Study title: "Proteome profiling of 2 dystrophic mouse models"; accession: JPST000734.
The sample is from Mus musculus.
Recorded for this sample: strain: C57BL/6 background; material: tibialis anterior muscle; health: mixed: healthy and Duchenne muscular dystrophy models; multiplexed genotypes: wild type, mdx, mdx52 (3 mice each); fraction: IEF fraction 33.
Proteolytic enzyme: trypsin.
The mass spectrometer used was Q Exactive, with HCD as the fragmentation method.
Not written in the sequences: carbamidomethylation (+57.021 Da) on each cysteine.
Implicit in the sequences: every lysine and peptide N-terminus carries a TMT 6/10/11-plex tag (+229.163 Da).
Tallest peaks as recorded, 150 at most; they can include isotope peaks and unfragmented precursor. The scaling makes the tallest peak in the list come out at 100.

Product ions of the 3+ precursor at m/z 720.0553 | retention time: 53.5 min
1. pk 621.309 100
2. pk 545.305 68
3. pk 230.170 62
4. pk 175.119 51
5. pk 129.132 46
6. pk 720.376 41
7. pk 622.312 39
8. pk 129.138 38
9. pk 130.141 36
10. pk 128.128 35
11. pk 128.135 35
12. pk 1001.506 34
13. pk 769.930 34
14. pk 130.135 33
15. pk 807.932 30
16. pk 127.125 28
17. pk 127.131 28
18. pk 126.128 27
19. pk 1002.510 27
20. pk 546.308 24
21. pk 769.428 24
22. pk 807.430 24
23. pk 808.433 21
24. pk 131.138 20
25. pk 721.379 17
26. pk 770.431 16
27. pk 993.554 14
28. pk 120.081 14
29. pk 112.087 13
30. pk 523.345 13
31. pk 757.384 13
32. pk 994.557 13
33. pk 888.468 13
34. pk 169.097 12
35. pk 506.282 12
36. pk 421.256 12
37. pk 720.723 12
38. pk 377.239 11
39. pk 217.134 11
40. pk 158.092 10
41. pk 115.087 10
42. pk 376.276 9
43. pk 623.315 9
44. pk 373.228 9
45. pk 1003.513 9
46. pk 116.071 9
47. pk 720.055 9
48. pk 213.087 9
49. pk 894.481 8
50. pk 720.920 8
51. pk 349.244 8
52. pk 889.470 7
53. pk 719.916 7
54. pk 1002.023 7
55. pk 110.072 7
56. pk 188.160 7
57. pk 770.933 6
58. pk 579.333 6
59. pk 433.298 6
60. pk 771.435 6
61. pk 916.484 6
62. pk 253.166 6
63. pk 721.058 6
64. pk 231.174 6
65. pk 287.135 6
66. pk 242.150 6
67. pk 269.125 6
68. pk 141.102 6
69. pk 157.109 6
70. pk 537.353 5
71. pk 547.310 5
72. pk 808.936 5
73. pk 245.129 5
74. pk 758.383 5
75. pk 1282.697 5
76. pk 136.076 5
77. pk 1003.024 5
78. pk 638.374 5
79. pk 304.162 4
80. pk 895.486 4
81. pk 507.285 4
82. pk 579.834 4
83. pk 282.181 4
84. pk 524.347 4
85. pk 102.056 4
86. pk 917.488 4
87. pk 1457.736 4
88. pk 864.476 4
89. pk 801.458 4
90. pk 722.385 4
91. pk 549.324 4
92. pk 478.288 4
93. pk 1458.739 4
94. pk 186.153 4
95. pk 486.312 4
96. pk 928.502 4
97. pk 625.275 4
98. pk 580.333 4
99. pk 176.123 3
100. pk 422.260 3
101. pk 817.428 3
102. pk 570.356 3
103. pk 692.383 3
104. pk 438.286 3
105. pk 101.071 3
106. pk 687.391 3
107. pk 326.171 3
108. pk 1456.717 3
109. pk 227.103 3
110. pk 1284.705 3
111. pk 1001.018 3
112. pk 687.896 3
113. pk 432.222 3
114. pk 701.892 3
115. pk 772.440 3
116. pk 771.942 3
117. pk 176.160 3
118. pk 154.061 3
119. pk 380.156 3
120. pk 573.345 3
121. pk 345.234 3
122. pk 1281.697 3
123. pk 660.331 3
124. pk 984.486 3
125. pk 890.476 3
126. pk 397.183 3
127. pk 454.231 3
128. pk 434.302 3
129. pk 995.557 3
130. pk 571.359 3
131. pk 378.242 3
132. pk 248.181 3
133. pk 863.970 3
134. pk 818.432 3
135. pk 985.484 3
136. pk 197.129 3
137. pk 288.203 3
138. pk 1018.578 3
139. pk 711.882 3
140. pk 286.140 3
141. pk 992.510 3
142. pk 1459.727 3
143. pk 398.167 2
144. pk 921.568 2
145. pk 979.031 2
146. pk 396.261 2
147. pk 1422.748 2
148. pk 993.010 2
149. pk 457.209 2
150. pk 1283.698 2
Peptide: FEDVPALRPFPDLQER
Posterior probability: 99%
Modified residues: only the fixed ones | Formula: C96[13C]4H153N24[15N]O28 | Theoretical neutral mass: 2157.1421 Da | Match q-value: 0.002 | Organism: Mus musculus | Observed mass: 2157.144 Da | Order taken from the database: V4-P5, L7-R8, P9-F10
Ion assignments: 621.309 b3, 545.305 y4, 230.170 whole tag, 175.119 y1, 129.132 reporter ion, 622.312 b3 M+1, 129.138 reporter ion, 130.141 reporter ion, 128.128 reporter ion, 128.135 reporter ion, 1001.506 y8, 769.930 y13 2+ M+1, 130.135 reporter ion, 807.932 b12 2+ M+1, 127.125 reporter ion, 127.131 reporter ion, 126.128 reporter ion, 1002.510 y8 M+1, 546.308 y4 M+1, 769.428 y13 2+, 807.430 b12 2+, 808.433 b12 2+ M+2, 131.138 reporter ion, 770.431 y13 2+ M+2, 120.081 immonium F, 112.087 immonium R-NH3, 757.384 y6, 888.468 b6, 169.097 int. PA, 506.282 b2, 377.239 b1, 217.134 int. PF-CO, 158.092 y1-NH3, 623.315 b3 M+2, 1003.513 y8 M+2, 720.055 precursor 3+, 213.087 int. PD, 349.244 a1, 889.470 b6 M+1, 770.933 y13 2+ M+3, 579.333 b8 2+, 231.174 whole tag M+1, 287.135 y2-NH3, 242.150 int. LQ, 141.102 int. PA-CO, 157.109 y1-H2O, 547.310 y4 M+2, 808.936 b12 2+ M+3, 245.129 int. PF, 758.383 y6 M+1, 304.162 y2, 507.285 b2 M+1, 579.834 b8 2+ M+1, 282.181 int. PAL, 102.056 immonium E, 864.476 b13 2+ M+1, 478.288 a2, 580.333 b8 2+ M+2, 176.123 y1 M+1, 817.428 b5, 692.383 b10-H2O 2+, 438.286 int. PALR, 101.071 immonium Q, 326.171 int. PDL, 432.222 y3, 660.331 y5, 984.486 y8-NH3, 890.476 b6 M+2, 454.231 int. PDLQ, 378.242 b1 M+1, 863.970 b13 2+, 818.432 b5 M+1, 985.484 y8-NH3 M+1, 197.129 int. VP, 457.209 int. PFPD